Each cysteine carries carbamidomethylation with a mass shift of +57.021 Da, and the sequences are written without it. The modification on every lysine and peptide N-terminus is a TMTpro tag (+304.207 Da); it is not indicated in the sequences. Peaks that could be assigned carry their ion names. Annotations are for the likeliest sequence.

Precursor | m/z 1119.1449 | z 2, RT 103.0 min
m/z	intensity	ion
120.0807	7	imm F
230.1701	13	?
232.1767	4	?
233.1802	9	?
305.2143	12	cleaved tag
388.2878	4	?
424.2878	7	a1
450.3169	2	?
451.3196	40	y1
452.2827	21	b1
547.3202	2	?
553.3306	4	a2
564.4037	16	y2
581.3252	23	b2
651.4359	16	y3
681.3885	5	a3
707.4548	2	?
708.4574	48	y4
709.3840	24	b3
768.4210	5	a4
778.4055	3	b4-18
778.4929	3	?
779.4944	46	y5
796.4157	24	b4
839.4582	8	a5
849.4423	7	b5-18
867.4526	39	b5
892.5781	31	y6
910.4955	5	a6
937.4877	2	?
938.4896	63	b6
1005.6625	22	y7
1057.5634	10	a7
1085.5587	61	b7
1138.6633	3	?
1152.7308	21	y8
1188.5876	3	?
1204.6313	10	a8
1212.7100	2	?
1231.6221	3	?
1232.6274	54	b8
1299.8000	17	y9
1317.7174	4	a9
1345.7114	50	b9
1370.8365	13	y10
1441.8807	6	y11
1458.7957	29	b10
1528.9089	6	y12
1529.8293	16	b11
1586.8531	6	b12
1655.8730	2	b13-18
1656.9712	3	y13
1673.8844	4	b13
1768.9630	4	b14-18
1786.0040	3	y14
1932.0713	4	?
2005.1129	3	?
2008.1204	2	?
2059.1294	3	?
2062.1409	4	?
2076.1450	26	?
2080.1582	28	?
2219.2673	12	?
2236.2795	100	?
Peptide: FEQSAAFFLLAGSLK (prob. 0.99)
PTMs: only the fixed ones
Elemental formula: C94[13C]14H167N19[15N]4O27
Precursor mass error: -0.0 ppm
Matched intensity: 77%
Source protein: Dmx-like 2 (Dmxl2, F1M3W5)
Position in protein: 1722-1736
Protein's organism: Rattus norvegicus
Measured neutral mass: 2236.275 Da
Order not shown by the fragments: none

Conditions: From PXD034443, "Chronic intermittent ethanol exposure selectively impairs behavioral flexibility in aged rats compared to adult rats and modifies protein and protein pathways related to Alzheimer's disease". Material from Rattus norvegicus was analysed. The sample was digested using trypsin. The experiment used Q Exactive HF as its mass spectrometer.